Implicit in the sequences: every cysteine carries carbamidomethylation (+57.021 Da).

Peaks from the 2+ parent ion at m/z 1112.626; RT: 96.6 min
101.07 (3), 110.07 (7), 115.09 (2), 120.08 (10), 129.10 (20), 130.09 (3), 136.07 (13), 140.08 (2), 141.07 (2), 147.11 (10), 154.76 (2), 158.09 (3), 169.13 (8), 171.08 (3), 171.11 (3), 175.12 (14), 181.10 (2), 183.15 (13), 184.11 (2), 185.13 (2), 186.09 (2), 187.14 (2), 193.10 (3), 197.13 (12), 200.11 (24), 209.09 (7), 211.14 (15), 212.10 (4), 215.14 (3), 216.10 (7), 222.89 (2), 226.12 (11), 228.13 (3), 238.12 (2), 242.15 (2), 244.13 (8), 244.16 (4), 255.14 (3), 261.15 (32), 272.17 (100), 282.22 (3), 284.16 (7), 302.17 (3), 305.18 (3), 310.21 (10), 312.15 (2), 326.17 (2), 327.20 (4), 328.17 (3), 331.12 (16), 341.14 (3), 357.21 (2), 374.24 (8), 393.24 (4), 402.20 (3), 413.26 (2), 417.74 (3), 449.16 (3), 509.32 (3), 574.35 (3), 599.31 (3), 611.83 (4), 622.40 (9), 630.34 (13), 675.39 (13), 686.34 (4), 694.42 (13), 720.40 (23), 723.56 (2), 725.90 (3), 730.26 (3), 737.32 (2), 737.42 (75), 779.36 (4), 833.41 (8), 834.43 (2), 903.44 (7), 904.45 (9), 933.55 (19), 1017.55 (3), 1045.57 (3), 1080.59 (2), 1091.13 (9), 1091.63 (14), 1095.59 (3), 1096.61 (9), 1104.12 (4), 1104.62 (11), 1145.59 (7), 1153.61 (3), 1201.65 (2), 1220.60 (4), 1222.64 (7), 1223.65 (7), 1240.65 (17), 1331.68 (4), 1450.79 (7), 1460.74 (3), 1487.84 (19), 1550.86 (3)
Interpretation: (carb)-RPVIIDPVYGSPLVTSLINK
Confidence: fair
Lower-ranked matches: n/a
Identified fragments: 129.10 y1-H2O; 130.09 y1-NH3; 136.07 imm(Y); 147.11 y1; 200.11 b1; 244.13 y2-NH3; 261.15 y2; 284.16 internal TSL-H2O; 302.17 internal TSL; 310.21 internal PVI; 312.15 internal DPV; 326.17 internal IDP; 357.21 y3-NH3; 374.24 y3; 509.32 b4; 574.35 y5; 611.83 b11-H2O^2+; 622.40 b5; 675.39 y6; 720.40 b6-NH3; 725.90 b13^2+; 737.42 b6; 933.55 b8; 1096.61 b9; 1104.12 prec-NH3^2+; 1222.64 b11-H2O; 1223.65 b11-NH3; 1240.65 b11; 1450.79 b13; 1487.84 y14

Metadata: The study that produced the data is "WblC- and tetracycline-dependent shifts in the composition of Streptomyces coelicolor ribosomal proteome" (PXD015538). Sample species: Streptomyces coelicolor A3(2). Conditions of this sample: strain: A3(2); material: 70S ribosome fraction; genotype: wild type; treatment: untreated. Cleaved with trypsin. Spectra were acquired by HCD fragmentation; the instrument was Q Exactive.